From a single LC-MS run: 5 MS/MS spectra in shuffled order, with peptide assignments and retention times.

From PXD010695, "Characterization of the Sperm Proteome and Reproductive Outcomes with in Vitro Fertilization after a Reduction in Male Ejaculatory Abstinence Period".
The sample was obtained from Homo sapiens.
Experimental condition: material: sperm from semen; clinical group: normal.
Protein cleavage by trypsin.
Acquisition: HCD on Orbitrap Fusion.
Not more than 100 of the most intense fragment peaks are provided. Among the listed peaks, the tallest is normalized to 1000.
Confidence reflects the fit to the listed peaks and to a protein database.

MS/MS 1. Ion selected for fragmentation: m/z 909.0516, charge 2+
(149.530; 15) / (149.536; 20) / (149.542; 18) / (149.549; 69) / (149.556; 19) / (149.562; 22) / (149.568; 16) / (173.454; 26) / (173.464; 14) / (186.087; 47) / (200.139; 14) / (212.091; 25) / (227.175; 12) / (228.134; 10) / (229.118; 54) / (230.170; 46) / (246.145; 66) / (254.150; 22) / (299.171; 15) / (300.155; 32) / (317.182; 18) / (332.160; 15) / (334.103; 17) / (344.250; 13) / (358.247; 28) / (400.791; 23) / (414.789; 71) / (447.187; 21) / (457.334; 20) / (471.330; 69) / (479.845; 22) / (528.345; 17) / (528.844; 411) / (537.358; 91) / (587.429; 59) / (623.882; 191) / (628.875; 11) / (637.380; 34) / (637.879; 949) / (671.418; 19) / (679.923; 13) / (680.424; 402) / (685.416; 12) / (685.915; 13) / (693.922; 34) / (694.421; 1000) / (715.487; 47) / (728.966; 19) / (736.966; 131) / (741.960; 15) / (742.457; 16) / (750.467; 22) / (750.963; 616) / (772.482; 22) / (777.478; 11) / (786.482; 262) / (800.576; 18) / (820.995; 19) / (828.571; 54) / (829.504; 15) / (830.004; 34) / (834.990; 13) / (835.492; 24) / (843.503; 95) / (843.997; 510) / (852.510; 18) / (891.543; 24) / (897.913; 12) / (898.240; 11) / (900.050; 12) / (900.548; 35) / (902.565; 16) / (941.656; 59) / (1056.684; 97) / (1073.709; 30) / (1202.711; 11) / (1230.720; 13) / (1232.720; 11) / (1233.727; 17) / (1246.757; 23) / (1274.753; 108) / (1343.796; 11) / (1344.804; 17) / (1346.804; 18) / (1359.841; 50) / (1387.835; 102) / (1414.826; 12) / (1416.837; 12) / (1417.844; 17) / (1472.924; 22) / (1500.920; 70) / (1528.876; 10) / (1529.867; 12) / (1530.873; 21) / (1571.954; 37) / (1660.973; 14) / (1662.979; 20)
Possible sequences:
#1 (tmt)-K(tmt)QLLDW(diox)LLANL (fairly high)
Fragment assignments:
| m/z | ion |
|---|---|
| 694.421 | b7 2+ |
| 637.879 | b6 2+ |
| 750.963 | b8 2+ |
| 528.844 | b5 2+ |
| 786.482 | b9 2+ |
| 1274.753 | b6 |
| 1387.835 | b7 |
| 1056.684 | b5 |
| 843.503 | b10 2+ |
| 1500.920 | b8 |
| 246.145 | y2 |
| 941.656 | b4 |
| 587.429 | b1 |
| 828.571 | b3 |
| 229.118 | y2-NH3 |
| 1359.841 | a7 |
| 715.487 | b2 |
| 186.087 | int AN |
| 230.170 | whole tag |
| 1571.954 | b9 |
| 300.155 | y3-NH3 |
| 835.492 | b10-NH3 2+ isotope |
| 1246.757 | a6 |
| 1472.924 | a8 |
| 447.187 | int LDW(diox) |
| 800.576 | a3 |
| 317.182 | y3 |
| 334.103 | int DW(diox) |
| 742.457 | b8-NH3 2+ |
| 299.171 | y3-H2O |
| 741.960 | b8-H2O 2+ |
| 332.160 | int W(diox)L |
| 834.990 | b10-NH3 2+ |
| 685.915 | b7-H2O 2+ isotope |
| 685.416 | b7-H2O 2+ |
| 227.175 | int LL |
| 900.050 | precursor-H2O 2+ |
| 777.478 | b9-H2O 2+ |
| 628.875 | b6-H2O 2+ |
| 228.134 | y2-H2O |
Retention time: 38.6 min

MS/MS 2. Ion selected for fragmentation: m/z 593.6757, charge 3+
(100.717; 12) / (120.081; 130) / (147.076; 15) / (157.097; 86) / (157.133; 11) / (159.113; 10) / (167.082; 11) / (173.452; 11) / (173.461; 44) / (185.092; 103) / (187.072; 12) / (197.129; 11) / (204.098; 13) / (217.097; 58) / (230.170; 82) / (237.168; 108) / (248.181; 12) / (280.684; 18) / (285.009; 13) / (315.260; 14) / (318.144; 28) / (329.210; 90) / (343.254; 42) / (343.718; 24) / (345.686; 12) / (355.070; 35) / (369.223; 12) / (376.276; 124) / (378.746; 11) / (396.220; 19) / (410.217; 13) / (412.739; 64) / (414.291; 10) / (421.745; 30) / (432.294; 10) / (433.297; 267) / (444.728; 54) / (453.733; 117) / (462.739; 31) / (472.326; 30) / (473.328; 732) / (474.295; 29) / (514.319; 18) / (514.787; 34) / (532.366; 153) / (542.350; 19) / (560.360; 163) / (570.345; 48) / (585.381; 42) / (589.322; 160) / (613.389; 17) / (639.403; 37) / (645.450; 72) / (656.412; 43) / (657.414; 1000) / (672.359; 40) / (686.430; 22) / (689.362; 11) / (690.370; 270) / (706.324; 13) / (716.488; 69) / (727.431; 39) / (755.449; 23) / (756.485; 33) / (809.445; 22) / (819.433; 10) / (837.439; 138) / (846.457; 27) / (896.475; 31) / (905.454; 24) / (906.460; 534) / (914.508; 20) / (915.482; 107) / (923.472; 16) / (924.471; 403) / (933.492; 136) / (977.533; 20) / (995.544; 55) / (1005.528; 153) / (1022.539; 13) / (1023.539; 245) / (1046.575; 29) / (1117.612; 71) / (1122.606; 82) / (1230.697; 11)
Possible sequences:
#1 (tmt)-IMN(deam)TFSVVPSPK(tmt) (high)
Fragment assignments:
| m/z | ion |
|---|---|
| 657.414 | y4 |
| 473.328 | y2 |
| 906.460 | b6-H2O |
| 924.471 | b6 |
| 690.370 | b4 |
| 1023.539 | b7 |
| 560.360 | y3 |
| 589.322 | b3 |
| 1005.528 | b7-H2O |
| 837.439 | b5 |
| 120.081 | F immonium |
| 376.276 | y1 |
| 237.168 | y2 2+ |
| 185.092 | int PS |
| 329.210 | y4 2+ |
| 157.097 | int PS-CO |
| 1122.606 | b8 |
| 230.170 | whole tag |
| 995.544 | a7 |
| 343.254 | b1 |
| 672.359 | b4-H2O |
| 639.403 | y4-H2O |
| 756.485 | y5 |
| 896.475 | a6 |
| 474.295 | b2 |
| 809.445 | a5 |
| 542.350 | y3-H2O |
| 280.684 | y3 2+ |
| 315.260 | a1 |
| 378.746 | y5 2+ |
| 197.129 | int VP |
| 167.082 | int PS-H2O |
| 819.433 | b5-H2O |
Retention time: 30.9 min

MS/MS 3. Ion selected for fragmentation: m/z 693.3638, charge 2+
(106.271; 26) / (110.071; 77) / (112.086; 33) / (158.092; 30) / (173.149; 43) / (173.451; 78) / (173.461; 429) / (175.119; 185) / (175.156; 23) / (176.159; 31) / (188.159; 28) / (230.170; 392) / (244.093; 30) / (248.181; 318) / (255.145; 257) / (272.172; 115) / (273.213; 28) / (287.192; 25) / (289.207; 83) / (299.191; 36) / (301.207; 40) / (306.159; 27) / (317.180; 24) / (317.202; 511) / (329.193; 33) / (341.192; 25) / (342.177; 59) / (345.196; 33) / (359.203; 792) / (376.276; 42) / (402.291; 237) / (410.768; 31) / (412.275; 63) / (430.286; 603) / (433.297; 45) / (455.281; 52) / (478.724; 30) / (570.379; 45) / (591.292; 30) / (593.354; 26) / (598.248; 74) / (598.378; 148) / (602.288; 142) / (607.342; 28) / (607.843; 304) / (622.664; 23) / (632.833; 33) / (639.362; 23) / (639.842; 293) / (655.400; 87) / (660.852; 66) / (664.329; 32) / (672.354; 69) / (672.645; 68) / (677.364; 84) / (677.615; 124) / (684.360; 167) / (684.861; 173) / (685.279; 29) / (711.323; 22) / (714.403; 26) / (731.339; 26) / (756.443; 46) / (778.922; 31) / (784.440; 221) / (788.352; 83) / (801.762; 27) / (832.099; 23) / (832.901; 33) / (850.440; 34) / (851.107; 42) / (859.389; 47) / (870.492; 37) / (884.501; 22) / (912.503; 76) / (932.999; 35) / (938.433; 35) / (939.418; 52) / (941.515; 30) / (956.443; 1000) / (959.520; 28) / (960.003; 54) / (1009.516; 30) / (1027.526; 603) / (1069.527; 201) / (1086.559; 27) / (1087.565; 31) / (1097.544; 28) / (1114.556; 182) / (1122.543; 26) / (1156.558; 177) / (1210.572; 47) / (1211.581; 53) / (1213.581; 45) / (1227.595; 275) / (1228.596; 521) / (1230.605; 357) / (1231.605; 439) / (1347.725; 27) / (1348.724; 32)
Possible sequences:
#1 (tmt)-SLPAGEQDSPR (high)
Fragment assignments:
| m/z | ion |
|---|---|
| 956.443 | y9 |
| 359.203 | y3 |
| 1027.526 | b8 |
| 430.286 | b2 |
| 317.202 | b1 |
| 230.170 | whole tag |
| 255.145 | y2-NH3 |
| 402.291 | a2 |
| 784.440 | b6 |
| 1069.527 | y10 |
| 175.119 | y1 |
| 1114.556 | b9 |
| 684.861 | precursor-H2O 2+ isotope |
| 684.360 | precursor-H2O 2+ |
| 598.378 | b4 |
| 602.288 | y5 |
| 272.172 | y2 |
| 655.400 | b5 |
| 289.207 | a1 |
| 788.352 | y7 |
| 912.503 | b7 |
| 598.248 | int PAGEQD |
| 412.275 | b2-H2O |
| 342.177 | y3-NH3 |
| 939.418 | y9-NH3 |
| 859.389 | y8 |
| 756.443 | a6 |
| 570.379 | a4 |
| 938.433 | y9-H2O |
| 112.086 | R-NH3 immonium |
| 1087.565 | a9 isotope |
| 1009.516 | b8-H2O |
| 244.093 | int QD |
| 158.092 | y1-NH3 |
| 478.724 | y9 2+ |
| 1086.559 | a9 |
| 341.192 | y3-H2O |
| 884.501 | a7 |
Retention time: 14.0 min

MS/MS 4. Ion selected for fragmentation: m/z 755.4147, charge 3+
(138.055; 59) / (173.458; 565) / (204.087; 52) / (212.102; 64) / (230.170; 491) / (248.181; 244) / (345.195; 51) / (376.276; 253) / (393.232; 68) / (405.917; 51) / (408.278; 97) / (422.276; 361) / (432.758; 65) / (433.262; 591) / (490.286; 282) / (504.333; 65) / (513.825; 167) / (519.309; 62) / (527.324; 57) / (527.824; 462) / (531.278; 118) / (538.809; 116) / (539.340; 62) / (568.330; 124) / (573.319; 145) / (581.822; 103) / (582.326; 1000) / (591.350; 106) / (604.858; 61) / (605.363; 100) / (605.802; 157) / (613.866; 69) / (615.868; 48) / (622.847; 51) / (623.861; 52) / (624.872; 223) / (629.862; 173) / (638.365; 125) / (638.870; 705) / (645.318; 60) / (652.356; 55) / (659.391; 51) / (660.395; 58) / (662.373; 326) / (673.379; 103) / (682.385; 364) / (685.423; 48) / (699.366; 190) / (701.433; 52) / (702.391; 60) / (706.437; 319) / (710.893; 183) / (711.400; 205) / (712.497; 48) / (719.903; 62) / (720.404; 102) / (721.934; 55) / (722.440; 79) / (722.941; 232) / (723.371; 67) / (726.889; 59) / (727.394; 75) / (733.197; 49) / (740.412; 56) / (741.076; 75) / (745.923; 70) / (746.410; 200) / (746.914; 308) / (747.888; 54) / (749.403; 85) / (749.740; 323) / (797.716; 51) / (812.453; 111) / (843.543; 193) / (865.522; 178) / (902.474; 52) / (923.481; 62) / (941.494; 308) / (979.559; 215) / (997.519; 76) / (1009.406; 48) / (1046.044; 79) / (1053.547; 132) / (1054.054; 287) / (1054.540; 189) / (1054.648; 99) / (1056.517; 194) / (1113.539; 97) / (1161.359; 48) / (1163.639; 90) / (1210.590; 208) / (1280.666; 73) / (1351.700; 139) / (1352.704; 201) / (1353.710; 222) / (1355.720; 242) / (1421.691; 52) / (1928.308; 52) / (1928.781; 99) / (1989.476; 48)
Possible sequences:
#1 (tmt)-K(tmt)QQPNPGN(deam)ELC(cam)YK(tmt) (high)
Fragment assignments:
| m/z | ion |
|---|---|
| 230.170 | whole tag |
| 527.824 | b5 2+ |
| 422.276 | b3 2+ |
| 662.373 | b8 2+ |
| 749.740 | precursor-NH3 3+ |
| 941.494 | y5 |
| 376.276 | y1 |
| 1210.590 | y8 |
| 1056.517 | y6 |
| 843.543 | b3 |
| 699.366 | y3 |
| 605.802 | y8 2+ |
| 812.453 | y4 |
| 1054.648 | b5 |
| 1113.539 | y7 |
| 749.403 | precursor-H2O 3+ |
| 727.394 | b9 2+ isotope |
| 923.481 | y5-H2O |
| 519.309 | b5-NH3 2+ |
| 539.340 | y2 |
| 604.858 | b7 2+ |
| 726.889 | b9 2+ |
| 1421.691 | y10 |
Retention time: 18.3 min

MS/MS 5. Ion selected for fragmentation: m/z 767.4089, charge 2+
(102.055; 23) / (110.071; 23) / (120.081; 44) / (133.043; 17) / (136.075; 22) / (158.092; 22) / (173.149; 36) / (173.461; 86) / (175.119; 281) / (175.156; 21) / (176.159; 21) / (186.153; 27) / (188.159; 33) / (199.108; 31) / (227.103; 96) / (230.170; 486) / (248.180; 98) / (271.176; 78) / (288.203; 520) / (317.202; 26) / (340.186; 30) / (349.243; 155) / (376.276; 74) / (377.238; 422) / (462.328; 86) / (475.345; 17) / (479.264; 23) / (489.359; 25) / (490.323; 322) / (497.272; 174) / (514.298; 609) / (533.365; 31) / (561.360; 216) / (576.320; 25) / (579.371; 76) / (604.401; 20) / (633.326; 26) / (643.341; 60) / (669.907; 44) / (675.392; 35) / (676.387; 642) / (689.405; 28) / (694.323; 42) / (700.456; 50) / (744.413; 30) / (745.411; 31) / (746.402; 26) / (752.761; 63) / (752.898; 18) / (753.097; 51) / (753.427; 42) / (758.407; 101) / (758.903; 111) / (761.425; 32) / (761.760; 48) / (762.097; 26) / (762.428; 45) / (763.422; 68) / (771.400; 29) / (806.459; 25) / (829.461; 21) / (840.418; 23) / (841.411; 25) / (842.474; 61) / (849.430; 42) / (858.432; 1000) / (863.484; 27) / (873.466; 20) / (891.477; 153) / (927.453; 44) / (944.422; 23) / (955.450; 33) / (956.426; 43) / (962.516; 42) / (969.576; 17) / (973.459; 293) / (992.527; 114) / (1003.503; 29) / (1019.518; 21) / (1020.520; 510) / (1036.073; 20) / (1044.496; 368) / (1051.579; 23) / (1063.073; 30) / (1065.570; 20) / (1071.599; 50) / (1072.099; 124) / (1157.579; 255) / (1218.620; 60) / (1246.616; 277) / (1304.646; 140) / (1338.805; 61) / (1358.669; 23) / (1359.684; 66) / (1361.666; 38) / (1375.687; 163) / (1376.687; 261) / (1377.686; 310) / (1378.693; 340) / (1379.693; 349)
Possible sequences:
#1 (tmt)-FIAN(deam)SQEPEIR (high)
Fragment assignments:
| m/z | ion |
|---|---|
| 858.432 | y7 |
| 676.387 | b4 |
| 514.298 | y4 |
| 288.203 | y2 |
| 1020.520 | b7 |
| 230.170 | whole tag |
| 377.238 | b1 |
| 1044.496 | y9 |
| 490.323 | b2 |
| 973.459 | y8 |
| 175.119 | y1 |
| 1246.616 | b9 |
| 1157.579 | y10 |
| 561.360 | b3 |
| 497.272 | y4-NH3 |
| 349.243 | a1 |
| 891.477 | b6 |
| 992.527 | a7 |
| 758.903 | precursor-NH3 2+ |
| 758.407 | precursor-H2O 2+ |
| 227.103 | int EP |
| 462.328 | a2 |
| 271.176 | y2-NH3 |
| 763.422 | b5 |
| 643.341 | y5 |
| 1218.620 | a9 |
| 120.081 | F immonium |
| 956.426 | y8-NH3 |
| 955.450 | y8-H2O |
| 199.108 | int EP-CO |
| 533.365 | a3 |
| 745.411 | b5-H2O |
| 340.186 | int PEI |
| 771.400 | y6 |
| 1003.503 | b7-NH3 |
| 863.484 | a6 |
| 841.411 | y7-NH3 |
| 102.055 | E immonium |
| 840.418 | y7-H2O |
| 158.092 | y1-NH3 |
| 873.466 | b6-H2O |
Retention time: 22.8 min